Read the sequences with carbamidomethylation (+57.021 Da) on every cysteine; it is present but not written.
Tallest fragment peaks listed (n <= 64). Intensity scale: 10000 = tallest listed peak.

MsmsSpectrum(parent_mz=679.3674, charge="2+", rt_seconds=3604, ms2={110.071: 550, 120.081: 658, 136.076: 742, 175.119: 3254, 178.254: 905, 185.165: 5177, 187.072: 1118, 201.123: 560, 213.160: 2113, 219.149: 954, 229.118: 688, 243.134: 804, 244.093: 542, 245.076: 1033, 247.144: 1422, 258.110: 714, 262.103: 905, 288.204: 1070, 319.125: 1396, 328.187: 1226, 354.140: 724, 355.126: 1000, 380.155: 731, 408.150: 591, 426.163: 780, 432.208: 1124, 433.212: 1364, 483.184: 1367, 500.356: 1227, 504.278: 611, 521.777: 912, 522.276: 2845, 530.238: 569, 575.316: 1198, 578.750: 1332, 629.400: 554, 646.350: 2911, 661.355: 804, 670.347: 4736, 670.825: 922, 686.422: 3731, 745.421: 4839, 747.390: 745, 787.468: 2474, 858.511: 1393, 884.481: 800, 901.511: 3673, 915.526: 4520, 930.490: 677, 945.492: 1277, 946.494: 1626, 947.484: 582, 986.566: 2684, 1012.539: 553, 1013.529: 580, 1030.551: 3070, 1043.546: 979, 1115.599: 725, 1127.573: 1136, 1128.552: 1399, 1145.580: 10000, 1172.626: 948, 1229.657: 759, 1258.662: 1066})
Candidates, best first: {"VLDENTGELVLR": "confident"}
Modified residues: none; Precursor error: -3.4 ppm; Intensity explained: 47%; Bond coverage: 10 of 11; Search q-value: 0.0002; Protein match: Metal dependent phosphohydrolase (Moth_2150, Q2RGK0); Observed mass: 1356.720 Da
Annotated peaks:
m/z 175.119: y1
m/z 185.165: a2
m/z 187.072: int. GE
m/z 201.123: int. LD-CO
m/z 213.160: b2
m/z 229.118: int. LD
m/z 243.134: int. EL
m/z 244.093: int. EN
m/z 245.076: int. DE
m/z 288.204: y2
m/z 328.187: b3
m/z 500.356: y4
m/z 629.400: y5
m/z 686.422: y6
m/z 787.468: y7
m/z 884.481: y8-NH3
m/z 901.511: y8
m/z 1012.539: y9-H2O
m/z 1013.529: y9-NH3
m/z 1030.551: y9
m/z 1127.573: y10-H2O
m/z 1128.552: y10-NH3
m/z 1145.580: y10
m/z 1258.662: y11

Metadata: The sample was sourced from Moorella thermoacetica ATCC 39073. Recorded for this sample: strain: ATCC 39073. The protease here was trypsin. Instrument used: Orbitrap Fusion Lumos. Fragmentation used: HCD.